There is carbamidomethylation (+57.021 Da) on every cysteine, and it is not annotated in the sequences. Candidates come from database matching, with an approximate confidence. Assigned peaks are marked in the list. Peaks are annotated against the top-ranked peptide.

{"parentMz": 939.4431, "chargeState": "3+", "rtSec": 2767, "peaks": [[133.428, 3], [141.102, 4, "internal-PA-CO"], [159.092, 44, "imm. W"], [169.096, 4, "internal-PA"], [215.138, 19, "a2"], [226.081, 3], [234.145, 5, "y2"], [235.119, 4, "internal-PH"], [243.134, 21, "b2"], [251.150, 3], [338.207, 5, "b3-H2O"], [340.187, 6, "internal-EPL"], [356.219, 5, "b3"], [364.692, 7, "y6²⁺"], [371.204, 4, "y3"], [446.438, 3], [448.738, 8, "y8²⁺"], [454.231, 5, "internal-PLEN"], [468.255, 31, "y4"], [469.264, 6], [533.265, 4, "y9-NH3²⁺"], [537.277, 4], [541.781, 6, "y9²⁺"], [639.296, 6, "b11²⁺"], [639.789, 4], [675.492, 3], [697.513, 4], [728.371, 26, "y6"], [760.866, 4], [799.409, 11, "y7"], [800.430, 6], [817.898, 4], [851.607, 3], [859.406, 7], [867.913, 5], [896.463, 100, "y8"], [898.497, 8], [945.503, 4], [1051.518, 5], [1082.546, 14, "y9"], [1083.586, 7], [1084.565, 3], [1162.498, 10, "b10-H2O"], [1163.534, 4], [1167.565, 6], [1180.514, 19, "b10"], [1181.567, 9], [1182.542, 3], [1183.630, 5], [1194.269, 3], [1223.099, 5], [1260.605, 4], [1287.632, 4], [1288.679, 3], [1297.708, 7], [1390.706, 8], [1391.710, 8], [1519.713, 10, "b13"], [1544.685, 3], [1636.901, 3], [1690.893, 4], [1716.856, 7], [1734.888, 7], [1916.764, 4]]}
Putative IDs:
- EIIQN[+0.9840]GHEEEPLENTWPAPYPHSK - 95%
- EIIQ[+0.9840]NGHEEEPLENTWPAPYPHSK - 5%
PTMs: deamidation on N5
Precursor error: -0.5 ppm
Explained intensity: 67%
Protein: 3 beta-hydroxysteroid dehydrogenase/Delta 5-->4-isomerase type 1 (HSD3B1, P14060)
Position in protein: 136-159
Organism: Homo sapiens

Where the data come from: Sample source (organism): Homo sapiens. Protease used: trypsin. These are HCD spectra.